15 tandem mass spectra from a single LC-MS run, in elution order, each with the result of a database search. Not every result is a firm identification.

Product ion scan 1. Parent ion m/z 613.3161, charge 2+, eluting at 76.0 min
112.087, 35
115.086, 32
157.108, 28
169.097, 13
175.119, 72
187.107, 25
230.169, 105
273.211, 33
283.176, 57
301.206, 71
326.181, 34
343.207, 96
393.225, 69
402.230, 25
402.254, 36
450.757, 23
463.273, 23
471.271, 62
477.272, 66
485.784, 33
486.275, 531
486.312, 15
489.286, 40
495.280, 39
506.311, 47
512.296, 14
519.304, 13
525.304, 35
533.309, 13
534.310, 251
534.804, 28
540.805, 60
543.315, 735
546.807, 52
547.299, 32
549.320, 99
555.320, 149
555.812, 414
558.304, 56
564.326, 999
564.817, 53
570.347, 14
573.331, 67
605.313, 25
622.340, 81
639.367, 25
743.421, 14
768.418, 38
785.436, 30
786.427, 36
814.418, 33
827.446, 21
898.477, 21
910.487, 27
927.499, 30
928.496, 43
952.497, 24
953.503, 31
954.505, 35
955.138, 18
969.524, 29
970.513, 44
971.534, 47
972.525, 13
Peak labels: 175.119 (y1 +R), 343.207 (y3 +PA), 570.347 (y5 +AR), 301.206 (b1 +[TMT6plex]-A), 402.254 (b2 +T), 489.286 (b3 +S), 157.108 (y1-H2O), 326.181 (y3-NH3), 639.367 (y6-H3PO4), 827.446 (y8-H3PO4), 471.271 (b3-H2O), 558.304 (b4-H3PO4), 393.225 (b6-H3PO4^2+), 477.272 (b8-H3PO4^2+), 273.211 (a1), 564.326 (parent-H3PO4^2+), 112.087 (imm R-NH3), 230.169 (intact tag)
Best hit: [TMT6plex]-ATSS[Phospho]ARPAR
Confidence: very strong

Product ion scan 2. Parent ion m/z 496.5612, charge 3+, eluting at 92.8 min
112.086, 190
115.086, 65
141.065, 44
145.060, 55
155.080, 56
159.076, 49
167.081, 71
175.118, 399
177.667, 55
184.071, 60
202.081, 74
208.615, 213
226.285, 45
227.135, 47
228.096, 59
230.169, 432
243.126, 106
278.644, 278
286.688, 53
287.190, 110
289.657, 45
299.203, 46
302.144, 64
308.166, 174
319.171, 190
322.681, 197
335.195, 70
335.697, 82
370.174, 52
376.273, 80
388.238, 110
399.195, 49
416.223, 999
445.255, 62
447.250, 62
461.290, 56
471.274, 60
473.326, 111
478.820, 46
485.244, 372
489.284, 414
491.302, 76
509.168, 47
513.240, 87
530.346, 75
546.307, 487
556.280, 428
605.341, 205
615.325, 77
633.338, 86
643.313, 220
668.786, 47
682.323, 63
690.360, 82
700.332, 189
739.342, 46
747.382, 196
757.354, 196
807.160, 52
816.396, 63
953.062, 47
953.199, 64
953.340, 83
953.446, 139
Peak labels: 175.118 (y1 +R), 319.171 (y3 +GS), 416.223 (y4 +P), 208.615 (y4^2+), 287.190 (b1 +[TMT6plex]-G), 388.238 (b2 +T), 489.284 (b3 +T), 546.307 (b4 +G), 633.338 (b5 +S), 690.360 (b6 +G), 747.382 (b7 +G), 302.144 (y3-NH3), 399.195 (y4-NH3), 485.244 (y5-H3PO4), 243.126 (y5-H3PO4^2+), 556.280 (y6-H3PO4), 278.644 (y6-H3PO4^2+), 643.313 (y7-H3PO4), 700.332 (y8-H3PO4), 757.354 (y9-H3PO4), 471.274 (b3-H2O), 615.325 (b5-H2O), 816.396 (b8-H2O), 461.290 (a3), 605.341 (a5), 141.065 (internal TG-H2O), 145.060 (internal GS), 155.080 (internal PG), 159.076 (internal TG), 184.071 (internal GSG-H2O), 202.081 (internal GSG), 112.086 (imm R-NH3), 230.169 (intact tag)
Best hit: [TMT6plex]-GTTGSGGSAS[Phospho]PGSR
Confidence: very strong

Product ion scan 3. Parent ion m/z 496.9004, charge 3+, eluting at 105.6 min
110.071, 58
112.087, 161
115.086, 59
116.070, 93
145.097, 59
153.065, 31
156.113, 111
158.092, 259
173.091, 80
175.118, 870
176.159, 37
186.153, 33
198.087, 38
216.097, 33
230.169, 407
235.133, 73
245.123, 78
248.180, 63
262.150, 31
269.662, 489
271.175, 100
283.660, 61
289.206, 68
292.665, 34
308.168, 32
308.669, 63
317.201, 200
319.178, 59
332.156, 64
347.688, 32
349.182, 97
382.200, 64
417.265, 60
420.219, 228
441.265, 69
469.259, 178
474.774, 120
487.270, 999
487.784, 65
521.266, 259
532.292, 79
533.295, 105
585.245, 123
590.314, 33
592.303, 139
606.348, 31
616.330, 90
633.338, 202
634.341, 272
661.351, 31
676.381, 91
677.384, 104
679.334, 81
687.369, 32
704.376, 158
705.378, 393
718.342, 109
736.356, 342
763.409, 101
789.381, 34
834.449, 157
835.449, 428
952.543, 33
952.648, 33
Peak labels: 175.118 (y1 +R), 262.150 (y2 +S), 349.182 (y3 +S), 420.219 (y4 +A), 521.266 (y5 +T), 592.303 (y6 +A), 679.334 (y7 +S), 736.356 (y8 +G), 317.201 (b1 +[TMT6plex]-S), 585.245 (b3 +ST[Phospho]), 158.092 (y1-NH3), 245.123 (y2-NH3), 332.156 (y3-NH3), 718.342 (y8-H2O), 789.381 (y9-H2O), 487.270 (b3-H3PO4), 289.206 (a1), 145.097 (internal AT-CO), 173.091 (internal AT), 198.087 (internal AGS-H2O), 216.097 (internal AGS), 112.087 (imm R-NH3), 230.169 (intact tag)
Best hit: [TMT6plex]-SST[Phospho]PAGSATASSR
Confidence: moderate
Other candidates: [TMT6plex]-SS[Phospho]TPAGSATASSR - very weak
Same sequence; the site is what is uncertain.

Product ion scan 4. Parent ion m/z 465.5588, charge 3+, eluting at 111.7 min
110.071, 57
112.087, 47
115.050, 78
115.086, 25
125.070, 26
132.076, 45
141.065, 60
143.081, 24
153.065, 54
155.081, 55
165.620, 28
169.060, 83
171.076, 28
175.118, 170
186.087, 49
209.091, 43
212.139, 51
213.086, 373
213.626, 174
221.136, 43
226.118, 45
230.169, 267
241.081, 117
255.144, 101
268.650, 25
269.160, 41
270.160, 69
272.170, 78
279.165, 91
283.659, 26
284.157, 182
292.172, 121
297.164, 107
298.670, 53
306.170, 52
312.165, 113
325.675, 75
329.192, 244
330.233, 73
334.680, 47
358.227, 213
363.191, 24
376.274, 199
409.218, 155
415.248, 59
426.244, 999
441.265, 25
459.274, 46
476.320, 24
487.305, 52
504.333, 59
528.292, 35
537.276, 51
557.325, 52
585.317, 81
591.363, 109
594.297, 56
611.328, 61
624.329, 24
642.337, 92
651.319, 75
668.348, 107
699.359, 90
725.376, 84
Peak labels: 175.118 (y1 +R), 272.170 (y2 +P), 329.192 (y3 +G), 426.244 (y4 +P), 213.626 (y4^2+), 611.328 (y6 +GQ), 668.348 (y7 +G), 358.227 (b1 +[TMT6plex]-Q), 459.274 (b2 +T), 255.144 (y2-NH3), 312.165 (y3-NH3), 409.218 (y4-NH3), 537.276 (y5-NH3), 594.297 (y6-NH3), 651.319 (y7-NH3), 441.265 (b2-H2O), 528.292 (b3-H3PO4), 330.233 (a1), 115.050 (internal GG), 155.081 (internal PG), 186.087 (internal GQ), 226.118 (internal QP), 112.087 (imm R-NH3), 230.169 (intact tag)
Best hit: [TMT6plex]-QTS[Phospho]TGGQPGPR
Confidence: moderate
Other candidates: [TMT6plex]-QTST[Phospho]GGQPGPR - very weak; [TMT6plex]-QT[Phospho]STGGQPGPR - very weak
Same sequence; the site is what is uncertain.

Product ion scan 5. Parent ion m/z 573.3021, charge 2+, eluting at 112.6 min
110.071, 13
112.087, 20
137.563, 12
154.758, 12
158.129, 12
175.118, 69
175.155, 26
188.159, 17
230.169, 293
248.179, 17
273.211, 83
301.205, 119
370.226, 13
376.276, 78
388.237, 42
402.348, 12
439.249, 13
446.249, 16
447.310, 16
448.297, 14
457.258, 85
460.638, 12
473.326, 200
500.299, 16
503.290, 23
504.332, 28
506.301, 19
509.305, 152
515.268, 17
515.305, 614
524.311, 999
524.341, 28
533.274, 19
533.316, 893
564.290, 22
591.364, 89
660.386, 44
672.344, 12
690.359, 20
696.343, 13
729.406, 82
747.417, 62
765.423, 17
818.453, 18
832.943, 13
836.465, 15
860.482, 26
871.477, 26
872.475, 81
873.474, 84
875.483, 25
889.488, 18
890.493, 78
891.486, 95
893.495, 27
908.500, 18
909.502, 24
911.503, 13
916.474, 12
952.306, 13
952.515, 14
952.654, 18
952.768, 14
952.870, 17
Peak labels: 376.276 (y1 +K[TMT6plex]), 447.310 (y2 +A), 504.332 (y3 +G), 591.364 (y4 +S), 301.205 (b1 +[TMT6plex]-A), 388.237 (b2 +S), 660.386 (y5-H3PO4), 747.417 (y6-H3PO4), 370.226 (b2-H2O), 457.258 (b3-H3PO4), 672.344 (b6-H3PO4), 273.211 (a1), 524.311 (parent-H3PO4^2+), 564.290 (parent-H2O^2+), 230.169 (intact tag)
Best hit: [TMT6plex]-ASS[Phospho]SGAK[TMT6plex]
Confidence: very strong

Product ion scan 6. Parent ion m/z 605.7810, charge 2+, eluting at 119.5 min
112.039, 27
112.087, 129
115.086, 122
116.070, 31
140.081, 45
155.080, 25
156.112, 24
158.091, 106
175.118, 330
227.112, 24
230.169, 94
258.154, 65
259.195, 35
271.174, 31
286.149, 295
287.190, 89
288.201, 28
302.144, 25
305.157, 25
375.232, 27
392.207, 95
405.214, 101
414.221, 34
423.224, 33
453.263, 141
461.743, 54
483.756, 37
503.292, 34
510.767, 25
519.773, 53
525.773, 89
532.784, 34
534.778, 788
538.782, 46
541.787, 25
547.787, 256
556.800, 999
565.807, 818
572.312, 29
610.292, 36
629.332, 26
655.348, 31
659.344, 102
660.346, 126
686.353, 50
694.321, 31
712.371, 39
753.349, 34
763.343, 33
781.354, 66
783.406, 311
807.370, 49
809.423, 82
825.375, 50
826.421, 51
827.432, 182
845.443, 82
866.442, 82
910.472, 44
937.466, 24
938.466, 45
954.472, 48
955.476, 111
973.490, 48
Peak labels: 175.118 (y1 +R), 288.201 (y2 +L), 375.232 (y3 +S), 503.292 (y4 +Q), 286.149 (b2 +[Acetyl]-SR), 158.091 (y1-NH3), 271.174 (y2-NH3), 572.312 (y5-H3PO4), 827.432 (y8-H3PO4), 414.221 (y8-H3PO4^2+), 610.292 (b6-H3PO4), 825.375 (b8-H3PO4), 938.466 (b9-H3PO4), 258.154 (a2), 112.087 (imm R-NH3)
Best hit: [Acetyl]-SRPGTS[Phospho]QSLR
Confidence: moderate
Other candidates: [Acetyl]-SRPGT[Phospho]SQSLR - very weak; [Acetyl]-S[Phospho]RPGTSQSLR - very weak
Same sequence; the site is what is uncertain.

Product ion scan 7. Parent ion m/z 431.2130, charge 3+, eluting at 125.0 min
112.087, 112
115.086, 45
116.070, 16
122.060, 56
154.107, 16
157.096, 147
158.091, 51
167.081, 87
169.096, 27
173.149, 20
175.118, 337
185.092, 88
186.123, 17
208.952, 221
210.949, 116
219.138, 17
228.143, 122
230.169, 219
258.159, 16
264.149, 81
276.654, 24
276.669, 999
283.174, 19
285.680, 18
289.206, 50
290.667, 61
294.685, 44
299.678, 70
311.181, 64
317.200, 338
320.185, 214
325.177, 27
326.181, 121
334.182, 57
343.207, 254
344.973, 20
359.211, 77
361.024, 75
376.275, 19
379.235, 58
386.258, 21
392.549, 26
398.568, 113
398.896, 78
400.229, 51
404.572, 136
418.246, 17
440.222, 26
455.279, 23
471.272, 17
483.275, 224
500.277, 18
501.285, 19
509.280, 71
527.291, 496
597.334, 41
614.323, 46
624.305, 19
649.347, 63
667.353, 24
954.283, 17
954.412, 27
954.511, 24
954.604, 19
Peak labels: 175.118 (y1 +R), 343.207 (y3 +PA), 527.291 (y5 +PS), 264.149 (y5^2+), 614.323 (y6 +S), 317.200 (b1 +[TMT6plex]-S), 158.091 (y1-NH3), 228.143 (y2-H2O), 326.181 (y3-NH3), 509.280 (y5-H2O), 483.275 (b3-H3PO4), 667.353 (b5-H3PO4), 289.206 (a1), 386.258 (a2), 112.087 (imm R-NH3), 230.169 (intact tag)
Best hit: [TMT6plex]-SPS[Phospho]PSPSPAR
Confidence: moderate
Other candidates: [TMT6plex]-SPSPS[Phospho]PSPAR - very weak
Same sequence; the site is what is uncertain.

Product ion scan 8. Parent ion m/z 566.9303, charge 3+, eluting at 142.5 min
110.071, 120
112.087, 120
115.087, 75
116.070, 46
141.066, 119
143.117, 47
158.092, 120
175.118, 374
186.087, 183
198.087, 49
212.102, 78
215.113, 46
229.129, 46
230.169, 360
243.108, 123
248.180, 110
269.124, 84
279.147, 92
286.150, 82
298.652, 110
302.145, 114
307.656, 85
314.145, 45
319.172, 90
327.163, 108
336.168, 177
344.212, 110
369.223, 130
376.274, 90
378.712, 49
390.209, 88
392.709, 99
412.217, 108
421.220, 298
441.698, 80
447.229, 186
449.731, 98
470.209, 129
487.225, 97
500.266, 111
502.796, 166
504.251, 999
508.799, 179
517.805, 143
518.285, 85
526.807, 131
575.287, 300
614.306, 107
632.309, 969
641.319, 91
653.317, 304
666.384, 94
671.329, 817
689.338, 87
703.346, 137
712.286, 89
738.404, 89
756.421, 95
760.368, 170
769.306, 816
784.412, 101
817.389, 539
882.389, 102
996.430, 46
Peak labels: 175.118 (y1 +R), 319.172 (y3 +GS), 390.209 (y4 +A), 447.229 (y5 +G), 504.251 (y6 +G), 575.287 (y7 +A), 632.309 (y8 +G), 703.346 (y9 +A), 760.368 (y10 +G), 817.389 (y11 +G), 344.212 (b1 +[TMT6plex]-N), 712.286 (b5), 769.306 (b6 +G), 882.389 (b7 +L), 996.430 (b9 +GG), 158.092 (y1-NH3), 302.145 (y3-NH3), 215.113 (y5-H2O^2+), 487.225 (y6-NH3), 307.656 (y8-H2O^2+), 500.266 (b3-H3PO4), 614.306 (b5-H3PO4), 671.329 (b6-H3PO4), 784.412 (b7-H3PO4), 186.087 (internal GGA), 243.108 (internal GGAG), 112.087 (imm R-NH3), 230.169 (intact tag)
Best hit: [TMT6plex]-NS[Phospho]SGGGLGGAGAGGAGSR
Confidence: weak
Other candidates: [TMT6plex]-NSS[Phospho]GGGLGGAGAGGAGSR - weak
Same sequence; the site is what is uncertain.

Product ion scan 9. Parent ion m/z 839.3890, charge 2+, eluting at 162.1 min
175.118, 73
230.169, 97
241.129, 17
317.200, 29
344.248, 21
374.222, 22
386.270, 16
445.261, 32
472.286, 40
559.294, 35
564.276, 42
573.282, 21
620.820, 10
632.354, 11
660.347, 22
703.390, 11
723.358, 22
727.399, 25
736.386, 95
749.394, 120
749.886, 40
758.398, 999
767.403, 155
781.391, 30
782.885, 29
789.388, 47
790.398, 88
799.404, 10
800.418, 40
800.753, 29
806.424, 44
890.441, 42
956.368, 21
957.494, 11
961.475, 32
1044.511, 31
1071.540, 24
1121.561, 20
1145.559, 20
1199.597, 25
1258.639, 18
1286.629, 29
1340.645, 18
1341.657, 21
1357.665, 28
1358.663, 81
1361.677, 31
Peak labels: 175.118 (y1 +R), 317.200 (b1 +[TMT6plex]-S), 374.222 (b2 +G), 445.261 (b3 +A), 559.294 (b4 +N), 660.347 (b5 +T), 789.388 (b6 +E), 890.441 (b7 +T), 961.475 (b8 +A), 472.286 (y4-CH4SO), 1044.511 (b9-H3PO4), 1145.559 (b10-H3PO4), 1258.639 (b11-H3PO4), 632.354 (a5), 790.398 (parent-H3PO4^2+), 230.169 (intact tag)
Best hit: [TMT6plex]-SGANTETAT[Phospho]TLM[Oxidation]R
Confidence: moderate
Other candidates: [TMT6plex]-SGANTETATT[Phospho]LM[Oxidation]R - very weak
Same sequence; the site is what is uncertain.

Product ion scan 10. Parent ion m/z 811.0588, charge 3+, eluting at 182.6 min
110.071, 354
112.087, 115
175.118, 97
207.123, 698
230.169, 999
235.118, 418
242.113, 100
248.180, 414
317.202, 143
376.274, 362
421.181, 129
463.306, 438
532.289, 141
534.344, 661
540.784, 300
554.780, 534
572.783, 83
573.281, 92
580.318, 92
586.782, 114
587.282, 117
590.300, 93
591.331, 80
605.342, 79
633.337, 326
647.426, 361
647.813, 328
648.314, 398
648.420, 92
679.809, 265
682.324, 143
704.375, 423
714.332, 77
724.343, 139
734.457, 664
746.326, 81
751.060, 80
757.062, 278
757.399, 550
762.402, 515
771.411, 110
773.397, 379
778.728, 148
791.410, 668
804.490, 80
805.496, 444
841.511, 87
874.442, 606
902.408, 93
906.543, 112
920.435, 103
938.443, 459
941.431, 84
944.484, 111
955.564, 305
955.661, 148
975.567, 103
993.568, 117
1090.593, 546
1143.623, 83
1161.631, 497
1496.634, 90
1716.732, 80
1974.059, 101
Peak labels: 376.274 (y1 +K[TMT6plex]), 463.306 (y2 +S), 534.344 (y3 +A), 647.426 (y4 +L), 734.457 (y5 +S), 805.496 (y6 +A), 906.543 (y7 +T), 317.202 (b1 +[TMT6plex]-S), 532.289 (b3 +QS), 633.337 (b4 +T), 704.375 (b5 +A), 791.410 (b6 +S), 938.443 (b7 +M[Oxidation]), 586.782 (b9^2+ +PH), 679.809 (b11^2+ +AD), 975.567 (y8-H3PO4), 1090.593 (y9-H3PO4), 1161.631 (y10-H3PO4), 941.431 (y16-H2O^2+), 773.397 (b6-H2O), 874.442 (b7-CH4SO), 920.435 (b7-H2O), 605.342 (a4), 207.123 (internal PH-CO), 235.118 (internal PH), 421.181 (internal PHAD), 110.071 (imm H), 230.169 (intact tag), 587.282 (b9^2+ M+1)
Best hit: [TMT6plex]-SQSTASM[Oxidation]PHADS[Phospho]TASLASK[TMT6plex]
Confidence: strong

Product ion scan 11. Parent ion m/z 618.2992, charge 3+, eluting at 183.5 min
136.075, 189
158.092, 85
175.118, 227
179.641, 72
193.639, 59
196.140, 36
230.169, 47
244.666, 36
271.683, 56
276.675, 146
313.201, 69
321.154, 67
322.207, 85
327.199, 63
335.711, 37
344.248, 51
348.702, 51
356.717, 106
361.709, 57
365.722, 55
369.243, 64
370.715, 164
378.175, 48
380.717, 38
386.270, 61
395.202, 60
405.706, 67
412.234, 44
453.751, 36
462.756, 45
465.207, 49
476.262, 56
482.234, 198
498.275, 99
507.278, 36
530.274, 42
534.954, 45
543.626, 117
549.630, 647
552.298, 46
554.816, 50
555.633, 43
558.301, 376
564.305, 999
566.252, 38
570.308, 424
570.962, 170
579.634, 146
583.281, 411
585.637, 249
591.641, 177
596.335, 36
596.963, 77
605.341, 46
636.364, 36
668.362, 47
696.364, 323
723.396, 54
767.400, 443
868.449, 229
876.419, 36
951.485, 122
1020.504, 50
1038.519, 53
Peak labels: 175.118 (y1 +R), 395.202 (y3 +GY), 482.234 (y4 +S), 583.281 (y5 +T), 696.364 (y6 +L), 767.400 (y7 +A), 868.449 (y8 +T), 386.270 (b1 +[TMT6plex]-R), 193.639 (b1^2+), 158.092 (y1-NH3), 321.154 (y2-NH3), 378.175 (y3-NH3), 465.207 (y4-NH3), 566.252 (y5-NH3), 951.485 (y9-CH4SO), 1038.519 (y10-CH4SO), 276.675 (b3-H3PO4^2+), 327.199 (b4-H3PO4^2+), 370.715 (b5-H3PO4^2+), 530.274 (b8-H3PO4^2+), 585.637 (parent-H3PO4^3+), 596.963 (parent-CH4SO^3+), 136.075 (imm Y), 230.169 (intact tag)
Best hit: [TMT6plex]-RPS[Phospho]TSM[Oxidation]TALTSGYR
Confidence: strong
Other candidates: [TMT6plex]-RPST[Phospho]SM[Oxidation]TALTSGYR - very weak
Same sequence; the site is what is uncertain.

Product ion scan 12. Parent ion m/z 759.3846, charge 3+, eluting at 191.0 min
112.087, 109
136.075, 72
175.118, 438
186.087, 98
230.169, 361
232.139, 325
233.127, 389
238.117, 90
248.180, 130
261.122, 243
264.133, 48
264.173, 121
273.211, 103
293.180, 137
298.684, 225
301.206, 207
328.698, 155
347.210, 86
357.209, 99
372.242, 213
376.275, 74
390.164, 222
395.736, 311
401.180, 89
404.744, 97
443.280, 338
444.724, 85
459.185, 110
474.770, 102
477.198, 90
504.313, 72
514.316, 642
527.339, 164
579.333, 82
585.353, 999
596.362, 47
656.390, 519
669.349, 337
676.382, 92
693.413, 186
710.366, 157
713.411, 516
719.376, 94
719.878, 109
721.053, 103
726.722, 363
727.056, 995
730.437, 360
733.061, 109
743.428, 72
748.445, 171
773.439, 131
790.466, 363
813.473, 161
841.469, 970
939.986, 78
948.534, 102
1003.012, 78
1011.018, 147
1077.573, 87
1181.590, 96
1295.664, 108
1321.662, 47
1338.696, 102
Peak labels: 175.118 (y1 +R), 527.339 (y4 +PVR), 264.173 (y4^2+), 444.724 (y7^2+ +PPS[Phospho]), 301.206 (b1 +[TMT6plex]-A), 372.242 (b2 +A), 443.280 (b3 +A), 514.316 (b4 +A), 585.353 (b5 +A), 656.390 (b6 +A), 713.411 (b7 +G), 841.469 (b8 +Q), 596.362 (y5-H3PO4), 298.684 (y5-H3PO4^2+), 693.413 (y6-H3PO4), 347.210 (y6-H3PO4^2+), 790.466 (y7-H3PO4), 395.736 (y7-H3PO4^2+), 948.534 (y9-H3PO4), 474.770 (y9-H3PO4^2+), 1077.573 (y10-H3PO4), 669.349 (y12-H3PO4^2+), 273.211 (a1), 813.473 (a8), 726.722 (parent-H3PO4^3+), 186.087 (internal GQ), 233.127 (internal PY-CO), 261.122 (internal PY), 390.164 (internal PYE), 477.198 (internal PYES), 112.087 (imm R-NH3), 136.075 (imm Y), 230.169 (intact tag)
Best hit: [TMT6plex]-AAAAAAGQPYESAPPS[Phospho]PVRR
Confidence: very strong

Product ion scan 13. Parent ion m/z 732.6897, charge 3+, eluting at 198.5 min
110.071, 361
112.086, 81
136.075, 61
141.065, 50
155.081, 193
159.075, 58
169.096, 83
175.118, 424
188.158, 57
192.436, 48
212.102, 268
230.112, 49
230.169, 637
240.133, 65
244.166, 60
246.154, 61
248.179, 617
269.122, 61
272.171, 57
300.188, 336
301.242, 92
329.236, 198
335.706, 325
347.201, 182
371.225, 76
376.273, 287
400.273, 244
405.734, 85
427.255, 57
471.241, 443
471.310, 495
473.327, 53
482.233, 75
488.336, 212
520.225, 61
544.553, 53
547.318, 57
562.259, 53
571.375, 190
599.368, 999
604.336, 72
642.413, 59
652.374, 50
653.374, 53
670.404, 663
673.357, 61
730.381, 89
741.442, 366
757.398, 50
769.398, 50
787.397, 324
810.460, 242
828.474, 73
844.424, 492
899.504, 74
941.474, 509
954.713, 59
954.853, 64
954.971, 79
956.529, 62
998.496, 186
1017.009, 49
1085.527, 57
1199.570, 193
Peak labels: 175.118 (y1 +R), 246.154 (y2 +A), 347.201 (y3 +T), 547.318 (y5 +SL), 604.336 (y6 +G), 520.225 (y11^2+), 329.236 (b1 +[TMT6plex]-V), 400.273 (b2 +A), 471.310 (b3 +A), 599.368 (b4 +Q), 670.404 (b5 +A), 741.442 (b6 +A), 828.474 (b7 +S), 899.504 (b8 +A), 956.529 (b9 +G), 673.357 (y7-H3PO4), 730.381 (y8-H3PO4), 787.397 (y9-H3PO4), 844.424 (y10-H3PO4), 941.474 (y11-H3PO4), 471.241 (y11-H3PO4^2+), 998.496 (y12-H3PO4), 1085.527 (y13-H3PO4), 1199.570 (y15-H3PO4), 653.374 (b5-NH3), 810.460 (b7-H2O), 301.242 (a1), 571.375 (a4), 642.413 (a5), 141.065 (internal AS-H2O), 155.081 (internal GP), 159.075 (internal AS), 212.102 (internal GPG), 230.112 (internal AAS), 269.122 (internal GPGG), 112.086 (imm R-NH3), 230.169 (intact tag)
Best hit: [TMT6plex]-VAAQAASAGGSGPGGGS[Phospho]GSLTAR
Confidence: strong

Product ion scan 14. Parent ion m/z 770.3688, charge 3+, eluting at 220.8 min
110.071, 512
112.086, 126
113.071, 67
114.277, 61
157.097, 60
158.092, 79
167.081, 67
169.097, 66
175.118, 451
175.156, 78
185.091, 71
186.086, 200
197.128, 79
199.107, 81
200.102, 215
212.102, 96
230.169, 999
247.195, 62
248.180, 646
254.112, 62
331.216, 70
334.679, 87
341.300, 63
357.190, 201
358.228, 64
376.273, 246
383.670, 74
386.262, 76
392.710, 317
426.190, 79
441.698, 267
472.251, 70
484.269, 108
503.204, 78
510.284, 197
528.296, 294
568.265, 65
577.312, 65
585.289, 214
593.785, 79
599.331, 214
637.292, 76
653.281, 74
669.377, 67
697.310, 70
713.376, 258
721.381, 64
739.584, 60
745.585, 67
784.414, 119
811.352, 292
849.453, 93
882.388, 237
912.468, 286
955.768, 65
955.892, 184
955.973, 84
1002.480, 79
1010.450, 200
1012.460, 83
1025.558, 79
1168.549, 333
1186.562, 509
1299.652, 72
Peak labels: 175.118 (y1 +R), 1002.480 (y9), 1186.562 (y11 +PS), 593.785 (y11^2+), 1299.652 (y12 +L), 358.228 (b2 +[TMT6plex]-AG), 697.310 (b5 +S[Phospho]TA), 811.352 (b6 +N), 882.388 (b7 +A), 1010.450 (b8 +Q), 158.092 (y1-NH3), 1168.549 (y11-H2O), 528.296 (b4-H3PO4), 599.331 (b5-H3PO4), 713.376 (b6-H3PO4), 784.414 (b7-H3PO4), 912.468 (b8-H3PO4), 1025.558 (b9-H3PO4), 157.097 (internal PS-CO), 167.081 (internal PS-H2O), 185.091 (internal PS), 186.086 (internal AN), 200.102 (internal AQ), 110.071 (imm H), 112.086 (imm R-NH3), 230.169 (intact tag)
Best hit: [TMT6plex]-AGS[Phospho]TANAQLPSSSQVAAHM[Oxidation]R
Confidence: weak
Other candidates: [TMT6plex]-AGST[Phospho]ANAQLPSSSQVAAHM[Oxidation]R - weak
Same sequence; the site is what is uncertain.

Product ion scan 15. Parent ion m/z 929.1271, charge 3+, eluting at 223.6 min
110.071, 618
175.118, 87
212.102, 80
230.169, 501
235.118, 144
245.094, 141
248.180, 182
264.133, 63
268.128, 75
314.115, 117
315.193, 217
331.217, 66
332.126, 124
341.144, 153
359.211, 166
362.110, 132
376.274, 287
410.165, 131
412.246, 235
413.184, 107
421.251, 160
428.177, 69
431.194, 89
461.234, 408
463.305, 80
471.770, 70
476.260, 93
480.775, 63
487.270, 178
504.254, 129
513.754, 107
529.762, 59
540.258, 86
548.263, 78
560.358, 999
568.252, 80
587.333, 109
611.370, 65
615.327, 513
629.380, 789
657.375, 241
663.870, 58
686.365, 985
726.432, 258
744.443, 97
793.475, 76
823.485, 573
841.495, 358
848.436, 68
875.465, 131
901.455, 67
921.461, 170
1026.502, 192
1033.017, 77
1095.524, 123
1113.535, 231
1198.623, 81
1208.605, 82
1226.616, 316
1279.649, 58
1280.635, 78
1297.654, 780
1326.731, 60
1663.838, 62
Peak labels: 376.274 (y1 +K[TMT6plex]), 463.305 (y2 +S), 560.358 (y3 +P), 921.461 (y6 +PPS[Phospho]), 461.234 (y6^2+), 529.762 (y7^2+ +H), 359.211 (b1 +[TMT6plex]-E), 487.270 (b2 +Q), 615.327 (b3 +Q), 686.365 (b4 +A), 1026.502 (b7 +PNE), 1113.535 (b8 +S), 1226.616 (b9 +L), 1297.654 (b10 +A), 629.380 (y4-H3PO4), 315.193 (y4-H3PO4^2+), 726.432 (y5-H3PO4), 823.485 (y6-H3PO4), 412.246 (y6-H3PO4^2+), 480.775 (y7-H3PO4^2+), 1095.524 (b8-H2O), 1208.605 (b9-H2O), 1279.649 (b10-H2O), 1280.635 (b10-NH3), 1663.838 (b14-CH4SO), 331.217 (a1), 587.333 (a3), 1198.623 (a9), 212.102 (internal PN), 235.118 (internal HP), 245.094 (internal PM[Oxidation]), 314.115 (internal PM[Oxidation]S-H2O), 332.126 (internal PM[Oxidation]S), 341.144 (internal PNE), 362.110 (internal PPS[Phospho]), 428.177 (internal PNES), 431.194 (internal PM[Oxidation]SV), 568.252 (internal PM[Oxidation]SVH), 110.071 (imm H), 230.169 (intact tag)
Best hit: [TMT6plex]-EQQAPNESLAPM[Oxidation]SVHPPS[Phospho]PSK[TMT6plex]
Confidence: very strong

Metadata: Derived from Chlamydomonas reinhardtii. The study asks how the kinase CDKL5 (LF5) is activated by LF2 and how its loss changes cilia in Chlamydomonas. Purified flagella from wild type and lf5 mutant cells, along with CDKL5 mutant and rescued strains, were compared by TMT-labelled proteomics and phosphoproteomics. Each run holds a TMT mix of several strains. The sample: method: TMT 6-plex, Q Exactive Plus. Peptides were produced with trypsin as the protease. Precursor fragmentation: HCD.